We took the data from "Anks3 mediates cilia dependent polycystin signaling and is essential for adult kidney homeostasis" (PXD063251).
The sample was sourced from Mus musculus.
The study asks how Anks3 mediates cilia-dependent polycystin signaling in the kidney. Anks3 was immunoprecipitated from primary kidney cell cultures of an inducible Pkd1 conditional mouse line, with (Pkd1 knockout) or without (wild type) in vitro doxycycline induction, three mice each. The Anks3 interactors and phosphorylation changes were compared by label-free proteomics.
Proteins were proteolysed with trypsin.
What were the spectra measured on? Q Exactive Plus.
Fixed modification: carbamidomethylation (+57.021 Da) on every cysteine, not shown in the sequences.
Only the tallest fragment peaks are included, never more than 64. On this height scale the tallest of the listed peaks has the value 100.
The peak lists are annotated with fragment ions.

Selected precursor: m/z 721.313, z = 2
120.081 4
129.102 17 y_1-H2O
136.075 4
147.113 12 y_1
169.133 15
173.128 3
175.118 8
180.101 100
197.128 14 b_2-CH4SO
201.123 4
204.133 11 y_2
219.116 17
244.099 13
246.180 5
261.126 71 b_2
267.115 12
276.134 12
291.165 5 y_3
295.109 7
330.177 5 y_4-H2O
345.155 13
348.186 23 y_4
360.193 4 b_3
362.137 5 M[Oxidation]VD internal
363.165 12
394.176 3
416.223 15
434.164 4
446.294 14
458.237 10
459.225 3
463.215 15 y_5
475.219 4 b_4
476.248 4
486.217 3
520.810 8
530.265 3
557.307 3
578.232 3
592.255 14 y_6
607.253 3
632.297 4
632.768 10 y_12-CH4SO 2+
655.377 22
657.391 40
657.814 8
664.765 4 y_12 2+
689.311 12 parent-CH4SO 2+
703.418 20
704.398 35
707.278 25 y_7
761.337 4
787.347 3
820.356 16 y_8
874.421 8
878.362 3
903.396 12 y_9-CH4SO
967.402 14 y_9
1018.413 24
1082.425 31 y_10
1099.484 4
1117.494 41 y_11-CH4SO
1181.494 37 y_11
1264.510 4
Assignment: IM[Oxidation]VDM[Oxidation]LDEDGSGK
Confidence: 0.99
Calculated mass: 1440.6112 Da; Organism: Mus musculus; Measured neutral mass: 1440.611 Da